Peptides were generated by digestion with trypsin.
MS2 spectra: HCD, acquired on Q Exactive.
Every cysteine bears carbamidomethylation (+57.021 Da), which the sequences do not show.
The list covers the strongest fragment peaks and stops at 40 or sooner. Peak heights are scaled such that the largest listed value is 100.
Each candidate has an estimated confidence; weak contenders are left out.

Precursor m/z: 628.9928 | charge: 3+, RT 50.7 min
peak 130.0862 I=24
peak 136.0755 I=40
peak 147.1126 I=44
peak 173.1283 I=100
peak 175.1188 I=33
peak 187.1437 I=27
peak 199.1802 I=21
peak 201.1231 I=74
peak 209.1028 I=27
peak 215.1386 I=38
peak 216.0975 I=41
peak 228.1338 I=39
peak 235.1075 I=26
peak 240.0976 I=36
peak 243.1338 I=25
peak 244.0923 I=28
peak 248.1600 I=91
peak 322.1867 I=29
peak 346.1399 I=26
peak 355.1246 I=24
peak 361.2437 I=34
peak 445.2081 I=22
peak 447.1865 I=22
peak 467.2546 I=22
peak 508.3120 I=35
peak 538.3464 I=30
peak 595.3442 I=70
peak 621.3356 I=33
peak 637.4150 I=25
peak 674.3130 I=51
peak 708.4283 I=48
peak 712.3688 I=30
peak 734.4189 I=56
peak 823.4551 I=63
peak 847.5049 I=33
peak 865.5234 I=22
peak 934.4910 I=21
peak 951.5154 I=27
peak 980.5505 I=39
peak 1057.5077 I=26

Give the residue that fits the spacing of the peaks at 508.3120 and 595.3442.
Delta = 87.0322; match: serine (S) (residue mass 87.0320).

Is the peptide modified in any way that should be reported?
No modification to report.

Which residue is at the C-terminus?
Lysine [K].

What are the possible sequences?
INTDFTLEQDLSFITK - high

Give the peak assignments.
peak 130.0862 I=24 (y1-NH3)
peak 136.0755 I=40 (unknown)
peak 147.1126 I=44 (y1)
peak 173.1283 I=100 (unknown)
peak 175.1188 I=33 (unknown)
peak 187.1437 I=27 (unknown)
peak 199.1802 I=21 (unknown)
peak 201.1231 I=74 (unknown)
peak 209.1028 I=27 (unknown)
peak 215.1386 I=38 (unknown)
peak 216.0975 I=41 (unknown)
peak 228.1338 I=39 (b2)
peak 235.1075 I=26 (unknown)
peak 240.0976 I=36 (unknown)
peak 243.1338 I=25 (unknown)
peak 244.0923 I=28 (unknown)
peak 248.1600 I=91 (y2)
peak 322.1867 I=29 (unknown)
peak 346.1399 I=26 (unknown)
peak 355.1246 I=24 (unknown)
peak 361.2437 I=34 (y3)
peak 445.2081 I=22 (unknown)
peak 447.1865 I=22 (unknown)
peak 467.2546 I=22 (y8-H2O++)
peak 508.3120 I=35 (y4)
peak 538.3464 I=30 (unknown)
peak 595.3442 I=70 (y5)
peak 621.3356 I=33 (unknown)
peak 637.4150 I=25 (unknown)
peak 674.3130 I=51 (b6-H2O)
peak 708.4283 I=48 (y6)
peak 712.3688 I=30 (unknown)
peak 734.4189 I=56 (unknown)
peak 823.4551 I=63 (y7)
peak 847.5049 I=33 (unknown)
peak 865.5234 I=22 (unknown)
peak 934.4910 I=21 (y8-NH3)
peak 951.5154 I=27 (y8)
peak 980.5505 I=39 (unknown)
peak 1057.5077 I=26 (unknown)

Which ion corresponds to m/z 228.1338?
m/z: 228.1338 | Ion: b2 | Description: the first 2 residues (IN), charge 1+

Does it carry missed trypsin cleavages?
There are none.

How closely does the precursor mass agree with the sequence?
Error in ppm: +2.6 (calculated m/z 628.9912).